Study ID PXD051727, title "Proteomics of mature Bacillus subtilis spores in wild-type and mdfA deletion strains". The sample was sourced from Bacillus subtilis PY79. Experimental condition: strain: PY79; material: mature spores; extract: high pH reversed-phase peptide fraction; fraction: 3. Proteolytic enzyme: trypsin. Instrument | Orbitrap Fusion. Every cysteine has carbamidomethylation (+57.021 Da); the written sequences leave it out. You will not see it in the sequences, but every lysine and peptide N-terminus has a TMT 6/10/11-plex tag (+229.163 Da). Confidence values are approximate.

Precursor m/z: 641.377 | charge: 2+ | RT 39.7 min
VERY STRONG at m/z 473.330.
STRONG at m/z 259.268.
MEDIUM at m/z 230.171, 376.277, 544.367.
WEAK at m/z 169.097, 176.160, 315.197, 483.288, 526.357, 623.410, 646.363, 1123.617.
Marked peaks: 376.277 [y1], 473.330 [y2], 646.363 [b4], 230.171 [intact tag]
Putative peptide: ESISYPK (high)
Modifications: only the fixed ones
Molecular formula: C53[13C]8H98N10[15N]2O17
Share of listed intensity explained: 69%
Bonds covered: 3 of 6
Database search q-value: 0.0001
Protein: Uncharacterized protein YfmG (yfmG, O34722)
Precursor neutral mass: 1280.739 Da
Order not fixed by the main ion series: E1-S4